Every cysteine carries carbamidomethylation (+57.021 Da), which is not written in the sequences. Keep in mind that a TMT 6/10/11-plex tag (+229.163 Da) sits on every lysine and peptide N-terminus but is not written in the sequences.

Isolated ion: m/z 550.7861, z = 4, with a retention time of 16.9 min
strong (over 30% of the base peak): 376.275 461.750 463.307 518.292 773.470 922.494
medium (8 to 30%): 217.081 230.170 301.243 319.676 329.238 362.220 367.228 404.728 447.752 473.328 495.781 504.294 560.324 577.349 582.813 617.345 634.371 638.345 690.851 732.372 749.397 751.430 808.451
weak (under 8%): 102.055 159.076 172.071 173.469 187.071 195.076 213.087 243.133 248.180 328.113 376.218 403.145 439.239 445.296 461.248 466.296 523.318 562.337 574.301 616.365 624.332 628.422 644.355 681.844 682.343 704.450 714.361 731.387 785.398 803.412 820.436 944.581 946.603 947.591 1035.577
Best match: HVGDLGNIETDAN(+0.98)GNSK
Est. probability: 99%
Alternatives: none close
Modified residues: deamidation on N13 | Formula: C86[13C]8H152N24[15N]2O34 | Share of listed intensity explained: 78% | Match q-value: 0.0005 | From protein: Superoxide dismutase [Cu-Zn] (CTHT_0013440, G0S1F8) | Protein positions: 81-97
Fragment annotation:
  461.750 b7++
  463.307 y2
  376.275 y1
  922.494 b7
  518.292 b8++
  638.345 b4
  230.170 whole tag
  404.728 b6++
  617.345 y4-NH3
  634.371 y4
  319.676 b4++
  808.451 b6
  582.813 b9++
  749.397 y5
  577.349 y3
  732.372 y5-NH3
  367.228 b1
  690.851 b11++
  751.430 b5
  560.324 y3-NH3
  217.081 internal TD
  466.296 b2
  376.218 b5++
  1035.577 b8
  682.343 b11-NH3++
  172.071 internal GN
  187.071 internal DA
  574.301 b9-NH3++
  102.055 imm(E)
  731.387 y5-H2O
  445.296 y2-H2O
  681.844 b11-H2O++
  159.076 internal DA-CO
  803.412 y6-NH3
  624.332 b10-H2O++
  820.436 y6
  243.133 internal IE
  616.365 y4-H2O
  403.145 internal TDAN(+0.98)
  523.318 b3

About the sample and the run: Taxon: Thermochaetoides thermophila. Experimental condition: strain: CGMCC 3.17990; material: mycelium; medium: CCM medium; time: 3 days growth; temperature: 30, 50 and 55 °C mixed in one TMT set; fraction: 4. Proteins were digested with trypsin. Setup: Q Exactive Plus, HCD.